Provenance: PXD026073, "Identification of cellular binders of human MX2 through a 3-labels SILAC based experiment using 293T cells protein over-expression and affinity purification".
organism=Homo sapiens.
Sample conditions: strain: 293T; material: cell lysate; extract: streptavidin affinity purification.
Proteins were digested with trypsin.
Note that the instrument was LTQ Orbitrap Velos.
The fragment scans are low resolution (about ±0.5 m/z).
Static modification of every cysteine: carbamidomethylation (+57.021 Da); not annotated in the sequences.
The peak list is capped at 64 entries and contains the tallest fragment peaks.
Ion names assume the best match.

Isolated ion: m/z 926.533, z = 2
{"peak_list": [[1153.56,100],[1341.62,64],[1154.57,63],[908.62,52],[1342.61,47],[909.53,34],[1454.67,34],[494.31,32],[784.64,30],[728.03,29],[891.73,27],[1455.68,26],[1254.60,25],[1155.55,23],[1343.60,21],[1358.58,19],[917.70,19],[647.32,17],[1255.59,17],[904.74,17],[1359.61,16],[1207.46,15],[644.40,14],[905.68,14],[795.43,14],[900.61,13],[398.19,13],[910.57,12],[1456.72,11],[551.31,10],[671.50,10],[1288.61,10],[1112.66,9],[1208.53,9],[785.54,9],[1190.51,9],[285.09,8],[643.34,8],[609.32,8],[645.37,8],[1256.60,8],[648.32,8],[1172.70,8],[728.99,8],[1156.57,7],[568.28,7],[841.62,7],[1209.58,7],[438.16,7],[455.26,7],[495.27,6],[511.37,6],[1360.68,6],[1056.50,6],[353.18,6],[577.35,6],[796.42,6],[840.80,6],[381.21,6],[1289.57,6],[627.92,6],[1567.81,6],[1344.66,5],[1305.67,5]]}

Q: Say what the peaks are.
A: {"494.31": "y4", "609.32": "y5 +D", "795.43": "y6 +W", "1056.50": "y8 +EK(+4)", "1153.56": "y9 +P", "577.35": "y9++", "1254.60": "y10 +T", "627.92": "y10++", "1341.62": "y11 +S", "1454.67": "y12 +I", "728.03": "y12++", "784.64": "y13++ +I", "840.80": "y14++ +I", "285.09": "b3 +GNI", "398.19": "b4 +I", "511.37": "b5 +I", "1358.58": "b12", "568.28": "y9-H2O++", "917.70": "precursor-H2O++", "495.27": "y4 M+1", "1154.57": "y9 M+1", "1255.59": "y10 M+1", "1342.61": "y11 M+1", "1359.61": "b12 M+1", "1455.68": "y12 M+1"}

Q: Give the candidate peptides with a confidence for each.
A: GNIIISTPEK(+4)WDILSR(+6) (99%)

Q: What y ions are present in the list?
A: y4, y5, y6, y8, y9, y10, y11, y12, y13 and y14.

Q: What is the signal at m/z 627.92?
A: mz=627.92; ion=y10++; description=the last 10 residues (TPEKWDILSR), charge 2+

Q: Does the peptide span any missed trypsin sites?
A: Missed sites: 0.